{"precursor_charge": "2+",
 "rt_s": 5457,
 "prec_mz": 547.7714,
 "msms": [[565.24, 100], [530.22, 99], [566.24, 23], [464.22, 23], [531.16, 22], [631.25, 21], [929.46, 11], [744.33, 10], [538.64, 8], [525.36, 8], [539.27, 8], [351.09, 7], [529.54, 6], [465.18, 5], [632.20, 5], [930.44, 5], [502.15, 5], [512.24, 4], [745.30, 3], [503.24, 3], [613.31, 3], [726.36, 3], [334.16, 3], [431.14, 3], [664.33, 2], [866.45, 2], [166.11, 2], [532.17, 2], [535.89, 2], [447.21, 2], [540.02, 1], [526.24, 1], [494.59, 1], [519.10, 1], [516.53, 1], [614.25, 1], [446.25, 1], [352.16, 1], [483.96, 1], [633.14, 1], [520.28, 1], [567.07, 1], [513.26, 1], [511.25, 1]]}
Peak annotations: 334.16 [y3-NH3], 351.09 [y3], 352.16 [y3 13C], 431.14 [b4], 464.22 [y4], 465.18 [y4 13C], 502.15 [a5], 512.24 [b5-H2O], 513.26 [b5-H2O 13C], 530.22 [b5], 531.16 [b5 13C], 538.64 [p-H2O^2+], 565.24 [y5], 566.24 [y5 13C], 613.31 [b6-H2O], 614.25 [b6-H2O 13C], 631.25 [b6], 632.20 [b6 13C], 664.33 [y6], 726.36 [b7-H2O], 744.33 [b7], 745.30 [b7 13C], 866.45 [y8], 929.46 [b9], 930.44 [b9 13C]
Best hit: DLSDVTLGQF 0.99
Modified residues: none
Elemental formula: C48H75N11O18
Share of listed intensity explained: 89%
Cleavages seen: 6 of 9
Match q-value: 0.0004
Taxon: Escherichia coli
Order not shown by the fragments: D1-L2, S3-D4, G8-Q9

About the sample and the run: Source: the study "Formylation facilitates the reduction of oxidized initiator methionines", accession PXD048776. The sample was sourced from Escherichia coli. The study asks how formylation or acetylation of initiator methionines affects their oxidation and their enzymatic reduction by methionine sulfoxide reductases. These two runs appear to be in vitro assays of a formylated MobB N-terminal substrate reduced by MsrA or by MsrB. Experimental condition: method: C18 nanoLC, Orbitrap Fusion Lumos, positive mode, DDA CID. Digestion was done with trypsin. Acquired with CID fragmentation. The fragment scans are low resolution (about ±0.5 m/z).